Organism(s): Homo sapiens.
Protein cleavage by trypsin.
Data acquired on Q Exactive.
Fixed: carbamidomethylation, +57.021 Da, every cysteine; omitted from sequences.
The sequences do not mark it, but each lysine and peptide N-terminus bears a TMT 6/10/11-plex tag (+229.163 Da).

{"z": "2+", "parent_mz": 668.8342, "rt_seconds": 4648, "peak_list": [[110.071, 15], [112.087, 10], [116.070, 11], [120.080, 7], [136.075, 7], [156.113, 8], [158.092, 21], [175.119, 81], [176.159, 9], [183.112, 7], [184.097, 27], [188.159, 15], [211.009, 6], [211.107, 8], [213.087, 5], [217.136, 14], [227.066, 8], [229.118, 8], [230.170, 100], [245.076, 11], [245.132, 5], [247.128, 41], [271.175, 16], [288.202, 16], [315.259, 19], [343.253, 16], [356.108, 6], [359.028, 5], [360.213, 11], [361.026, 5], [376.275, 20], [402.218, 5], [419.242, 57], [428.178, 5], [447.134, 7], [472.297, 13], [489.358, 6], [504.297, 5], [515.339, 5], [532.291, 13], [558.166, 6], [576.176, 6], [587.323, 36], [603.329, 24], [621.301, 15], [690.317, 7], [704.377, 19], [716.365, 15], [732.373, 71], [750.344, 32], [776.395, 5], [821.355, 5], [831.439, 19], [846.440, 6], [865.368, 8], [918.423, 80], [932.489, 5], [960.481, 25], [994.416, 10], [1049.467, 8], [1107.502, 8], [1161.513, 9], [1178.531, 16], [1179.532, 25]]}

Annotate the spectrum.
230.170 cleaved tag, 175.119 y1, 918.423 b6, 419.242 y3, 587.323 b3, 750.344 y6, 158.092 y1-17, 315.259 a1, 343.253 b1, 288.202 y2, 271.175 y2-17, 621.301 y5, 716.365 b4, 217.136 MI-28 internal, 472.297 b2, 245.076 EN(deam) internal, 994.416 y8, 112.087 imm R-17, 865.368 y7, 1049.467 b7, 227.066 EN(deam)-18 internal, 447.134 N(deam)ESD internal, 245.132 MI internal, 402.218 y3-17

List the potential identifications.
IEN(deam)ESDMIR - very strong